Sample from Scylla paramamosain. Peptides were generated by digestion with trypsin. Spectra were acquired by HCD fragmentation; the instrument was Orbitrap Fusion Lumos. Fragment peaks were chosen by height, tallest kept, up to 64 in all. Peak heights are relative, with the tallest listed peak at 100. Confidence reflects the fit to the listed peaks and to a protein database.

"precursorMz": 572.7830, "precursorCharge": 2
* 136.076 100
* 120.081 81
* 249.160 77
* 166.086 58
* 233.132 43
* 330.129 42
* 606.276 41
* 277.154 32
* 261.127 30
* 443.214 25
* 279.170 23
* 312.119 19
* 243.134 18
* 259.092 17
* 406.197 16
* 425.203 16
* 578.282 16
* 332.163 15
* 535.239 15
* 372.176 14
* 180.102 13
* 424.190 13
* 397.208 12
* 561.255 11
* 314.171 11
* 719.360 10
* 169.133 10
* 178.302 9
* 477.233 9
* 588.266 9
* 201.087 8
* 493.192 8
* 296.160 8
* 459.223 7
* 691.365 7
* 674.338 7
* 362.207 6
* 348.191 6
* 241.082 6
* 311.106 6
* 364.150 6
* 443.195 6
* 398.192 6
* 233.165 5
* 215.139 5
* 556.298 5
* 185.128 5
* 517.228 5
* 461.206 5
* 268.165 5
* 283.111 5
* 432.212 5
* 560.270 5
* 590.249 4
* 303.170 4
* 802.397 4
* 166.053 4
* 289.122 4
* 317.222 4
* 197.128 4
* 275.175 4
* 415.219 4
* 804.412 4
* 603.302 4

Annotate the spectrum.
136.08 imm Y
120.08 imm F
249.16 a2
166.09 y1
233.13 internal IM[Oxidation]-CO
330.13 internal EEA
606.28 b5
277.15 b2
261.13 internal IM[Oxidation]
443.21 internal LEEA
279.17 y2
312.12 internal EEA-H2O
243.13 internal LE
259.09 internal EE
406.20 b3
578.28 a5
332.16 internal AIM[Oxidation]
535.24 b4
372.18 internal LEE
314.17 internal EAI
719.36 b6
588.27 b5-H2O
201.09 internal EA
296.16 internal EAI-H2O
691.37 a6
362.21 y3-CH4SO
241.08 internal EE-H2O
215.14 internal LE-CO
185.13 internal AI
517.23 b4-H2O
461.21 internal EAIM[Oxidation]
802.40 b7-CH4SO
804.41 y7-CH4SO

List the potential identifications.
  YLEEAIM[Oxidation]LF 99%

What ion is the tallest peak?
The ion imm Y accounts for m/z 136.076: the immonium ion of tyrosine.

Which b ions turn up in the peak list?
b2, b3, b4, b5 and b6.

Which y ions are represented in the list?
y1 and y2.

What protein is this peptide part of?
Cryptocyanin (O3P69_003807, A0AAW0UFM7), residues 119 to 127.